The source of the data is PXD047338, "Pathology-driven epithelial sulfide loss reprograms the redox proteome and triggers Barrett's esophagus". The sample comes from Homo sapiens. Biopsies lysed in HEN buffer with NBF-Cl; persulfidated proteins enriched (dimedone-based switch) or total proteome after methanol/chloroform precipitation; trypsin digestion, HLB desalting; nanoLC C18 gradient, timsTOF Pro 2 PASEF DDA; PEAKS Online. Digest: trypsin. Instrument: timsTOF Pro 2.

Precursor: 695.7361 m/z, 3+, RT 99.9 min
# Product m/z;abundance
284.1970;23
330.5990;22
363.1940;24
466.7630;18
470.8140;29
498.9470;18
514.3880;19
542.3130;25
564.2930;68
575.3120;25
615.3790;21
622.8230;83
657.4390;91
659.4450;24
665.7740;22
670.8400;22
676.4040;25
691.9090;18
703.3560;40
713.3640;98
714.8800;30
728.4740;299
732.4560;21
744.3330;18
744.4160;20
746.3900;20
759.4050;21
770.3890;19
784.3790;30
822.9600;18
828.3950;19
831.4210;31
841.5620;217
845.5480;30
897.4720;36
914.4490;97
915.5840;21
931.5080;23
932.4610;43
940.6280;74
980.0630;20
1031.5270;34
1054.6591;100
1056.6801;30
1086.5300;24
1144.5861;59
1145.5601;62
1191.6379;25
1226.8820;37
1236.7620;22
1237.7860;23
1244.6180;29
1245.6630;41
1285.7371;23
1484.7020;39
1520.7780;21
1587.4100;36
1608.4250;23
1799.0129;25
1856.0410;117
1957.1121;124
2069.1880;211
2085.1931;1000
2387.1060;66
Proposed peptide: KTGLSSEQTVNVLAQILKR
Est. probability: 99%
Chemical formula: C90H161N27O29 | Monoisotopic mass: 2084.1954 Da | Error: -4.3 ppm | Explained intensity: 68% | Cleavages seen: 11 of 18 | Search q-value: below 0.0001 | Order not shown by the fragments: L4-E7, Q15-R19
Matched peaks: 284.1970 [VLA internal] | 470.8140 [y(8)++] | 564.2930 [b(11)-H2O++] | 622.8230 [b(12)++] | 657.4390 [y(5)] | 670.8400 [b(13)-NH3++] | 691.9090 [y(12)++] | 703.3560 [b(7)] | 714.8800 [b(14)++] | 728.4740 [y(6)] | 770.3890 [b(15)-NH3++] | 831.4210 [b(8)] | 841.5620 [y(7)] | 914.4490 [b(9)-H2O] | 932.4610 [b(9)] | 940.6280 [y(8)] | 1031.5270 [b(10)] | 1054.6591 [y(9)] | 1145.5601 [b(11)] | 1236.7620 [y(11)-H2O] | 1244.6180 [b(12)] | 1799.0129 [y(16)] | 1856.0410 [y(17)] | 1957.1121 [y(18)] | 2085.1931 [precursor]